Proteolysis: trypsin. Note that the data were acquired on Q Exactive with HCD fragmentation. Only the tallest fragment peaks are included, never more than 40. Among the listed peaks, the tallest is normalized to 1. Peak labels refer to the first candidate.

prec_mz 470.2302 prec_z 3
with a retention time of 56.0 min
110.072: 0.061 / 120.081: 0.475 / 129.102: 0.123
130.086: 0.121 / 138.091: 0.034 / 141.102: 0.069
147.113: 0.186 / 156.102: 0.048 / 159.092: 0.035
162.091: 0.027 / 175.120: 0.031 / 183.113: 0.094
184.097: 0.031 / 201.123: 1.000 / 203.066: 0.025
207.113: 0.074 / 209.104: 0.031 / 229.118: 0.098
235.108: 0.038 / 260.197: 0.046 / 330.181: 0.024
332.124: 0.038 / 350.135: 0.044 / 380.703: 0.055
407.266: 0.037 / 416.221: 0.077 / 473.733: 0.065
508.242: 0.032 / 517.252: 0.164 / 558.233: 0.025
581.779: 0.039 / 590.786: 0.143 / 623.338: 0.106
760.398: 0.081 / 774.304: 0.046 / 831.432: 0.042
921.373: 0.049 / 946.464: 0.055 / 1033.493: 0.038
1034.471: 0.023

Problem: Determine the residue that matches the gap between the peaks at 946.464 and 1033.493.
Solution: The spacing of 87.029 matches serine (S), whose residue mass is 87.032.

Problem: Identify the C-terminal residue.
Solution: K = lysine.

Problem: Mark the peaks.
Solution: y1 +K at 147.113 | y2 +L at 260.197 | y3 +F at 407.266 | y5 +SE at 623.338 | y6 +H at 760.398 | y6(2+) at 380.703 | y7 +A at 831.432 | y7(2+) at 416.221 | y8 +D at 946.464 | y8(2+) at 473.733 | y9 +S at 1033.493 | y9(2+) at 517.252 | y10(2+) +F at 590.786 | b2 +DL at 229.118 | y1-H2O at 129.102 | y1-NH3 at 130.086 | y9-H2O(2+) at 508.242 | y10-H2O(2+) at 581.779 | a2 at 201.123 | int SD at 203.066 | int FS-CO at 207.113 | int AH at 209.104 | int FS at 235.108 | int FSD-H2O at 332.124 | int FSD at 350.135 | imm. H at 110.072 | imm. F at 120.081

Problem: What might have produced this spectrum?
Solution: DLFSDAHSEFLK (0.99)

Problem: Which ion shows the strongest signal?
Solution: You are looking at a2 at m/z 201.123, which corresponds to the first 2 residues (DL), charge 1+, minus CO.

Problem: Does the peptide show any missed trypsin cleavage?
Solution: None present.

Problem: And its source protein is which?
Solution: Protein disulfide-isomerase (PDIA3, A0ABI8ACP4), residues 162 to 173.

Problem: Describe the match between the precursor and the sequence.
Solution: Theoretical m/z = 470.2296, thus error = +1.2 ppm.